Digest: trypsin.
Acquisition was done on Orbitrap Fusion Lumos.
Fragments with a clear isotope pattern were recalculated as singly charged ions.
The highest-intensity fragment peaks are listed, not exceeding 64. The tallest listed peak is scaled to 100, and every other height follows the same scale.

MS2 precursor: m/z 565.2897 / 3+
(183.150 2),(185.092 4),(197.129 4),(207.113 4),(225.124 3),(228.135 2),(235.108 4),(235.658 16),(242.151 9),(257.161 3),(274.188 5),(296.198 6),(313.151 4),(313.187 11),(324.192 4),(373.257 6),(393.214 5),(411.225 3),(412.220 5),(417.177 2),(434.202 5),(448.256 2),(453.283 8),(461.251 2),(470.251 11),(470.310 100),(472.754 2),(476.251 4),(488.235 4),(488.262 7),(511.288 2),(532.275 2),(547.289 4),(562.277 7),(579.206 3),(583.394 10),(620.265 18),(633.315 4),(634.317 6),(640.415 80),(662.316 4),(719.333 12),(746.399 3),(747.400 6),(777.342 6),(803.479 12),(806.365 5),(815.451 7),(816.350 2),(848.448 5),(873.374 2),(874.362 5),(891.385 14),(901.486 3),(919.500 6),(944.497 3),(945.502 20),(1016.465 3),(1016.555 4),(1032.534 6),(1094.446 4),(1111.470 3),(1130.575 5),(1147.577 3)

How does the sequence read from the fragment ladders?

The precursor appears at m/z 565.2897 with charge 3+; its neutral mass is 1692.847 Da.

y series, C-terminal residue first, counted from water plus a proton (19.018):
y2 274.188: +255.170 = possibly R + V (order not shown)
y3 373.257: +99.069 = V
y4 470.310: +97.053 = P
y5 583.394: +113.084 = L/I
y6 640.415: +57.021 = G
y7 803.479: +163.064 = Y
y? 1147.577: +344.098 = an unassigned stretch
The whole peptide (MH+) lies 546.28 above the last y ion, matching an unassigned stretch

Here is the b series, read from the N-terminus and starting from a proton (1.007):
b2 242.151: +241.144 = possibly L/I + Q (order not shown)
b3 313.187: +71.036 = A
b4 476.251: +163.064 = Y
b5 547.289: +71.038 = A
b6 662.316: +115.027 = D
b7 777.342: +115.026 = D
b8 891.385: +114.043 = N
b10 1111.470: +220.085 = possibly G + Y (order not shown)

Reading, N- to C-terminus: {241.144}AYADDNYGLPV{255.170} (unresolved stretches are given as masses). Leu and Ile weigh the same, so both are written L.

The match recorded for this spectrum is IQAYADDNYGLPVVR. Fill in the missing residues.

- IQ: calculated 241.143, observed 241.144
- VR: calculated 255.170, observed 255.170
Whole peptide: calculated 1692.847 Da, measured 1692.847.

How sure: 0.99
Peaks accounted for:
274.188  y2
373.257  y3
470.310  y4
235.658  y4++
583.394  y5
640.415  y6
803.479  y7
1147.577  y10
242.151  b2
313.187  b3
476.251  b4
547.289  b5
662.316  b6
777.342  b7
891.385  b8
1111.470  b10
257.161  y2-NH3
453.283  y4-NH3
225.124  b2-NH3
873.374  b8-H2O
874.362  b8-NH3
1094.446  b10-NH3
448.256  a4
634.317  a6
197.129  int(PV)
207.113  int(AY-CO)
235.108  int(AY)
296.198  int(PVV)
434.202  int(QAYA)